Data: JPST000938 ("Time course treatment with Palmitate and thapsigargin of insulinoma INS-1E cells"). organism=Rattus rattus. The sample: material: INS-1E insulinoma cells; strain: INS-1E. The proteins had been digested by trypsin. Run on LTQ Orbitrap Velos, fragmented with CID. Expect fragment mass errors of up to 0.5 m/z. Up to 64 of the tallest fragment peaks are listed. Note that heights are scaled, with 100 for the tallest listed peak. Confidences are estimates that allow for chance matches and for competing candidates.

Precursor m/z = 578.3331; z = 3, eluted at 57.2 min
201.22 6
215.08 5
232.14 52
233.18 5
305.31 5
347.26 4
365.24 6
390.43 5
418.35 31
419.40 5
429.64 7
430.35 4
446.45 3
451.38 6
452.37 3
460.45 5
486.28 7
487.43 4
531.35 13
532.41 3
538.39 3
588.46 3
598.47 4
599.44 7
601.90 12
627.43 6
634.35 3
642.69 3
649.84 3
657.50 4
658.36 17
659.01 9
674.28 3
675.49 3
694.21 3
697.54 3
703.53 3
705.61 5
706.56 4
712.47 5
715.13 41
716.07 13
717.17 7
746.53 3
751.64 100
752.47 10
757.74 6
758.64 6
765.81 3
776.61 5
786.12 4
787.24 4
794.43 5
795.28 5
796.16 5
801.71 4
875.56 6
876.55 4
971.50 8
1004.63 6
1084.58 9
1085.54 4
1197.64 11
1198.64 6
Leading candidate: [iTRAQ8plex]-LIGSAEELIRDGR
P(correct): 0.99
Molecular formula: C67[13C]7H129N22[15N]O24 | Theoretical neutral mass: 1731.9786 Da | Share of listed intensity explained: 53% | Protein: DnaJ homolog subfamily C member 3 (Dnajc3, Q9R0T3) | Protein positions: 271-283 | Order not fixed by the main ion series: L8-R10, G12-R13
Fragment matches:
201.22 6 ?
215.08 5 ?
232.14 52 y2
233.18 5 ?
305.31 5 ?
347.26 4 y3
365.24 6 y6(2+)
390.43 5 a1
418.35 31 b1
419.40 5 b1 M+1
429.64 7 ?
430.35 4 ?
446.45 3 ?
451.38 6 ?
452.37 3 ?
460.45 5 ?
486.28 7 y4-NH3
487.43 4 ?
531.35 13 b2
532.41 3 b2 M+1
538.39 3 ?
588.46 3 b3
598.47 4 y5-H2O
599.44 7 ?
601.90 12 y11(2+)
627.43 6 ?
634.35 3 ?
642.69 3 ?
649.84 3 ?
657.50 4 b4-H2O
658.36 17 y12(2+)
659.01 9 ?
674.28 3 ?
675.49 3 b4
694.21 3 ?
697.54 3 ?
703.53 3 ?
705.61 5 ?
706.56 4 ?
712.47 5 y6-NH3
715.13 41 ?
716.07 13 ?
717.17 7 ?
746.53 3 b5
751.64 100 b11(2+)
752.47 10 ?
757.74 6 ?
758.64 6 ?
765.81 3 ?
776.61 5 ?
786.12 4 ?
787.24 4 ?
794.43 5 ?
795.28 5 ?
796.16 5 ?
801.71 4 ?
875.56 6 b6
876.55 4 b6 M+1
971.50 8 ?
1004.63 6 b7
1084.58 9 ?
1085.54 4 ?
1197.64 11 ?
1198.64 6 ?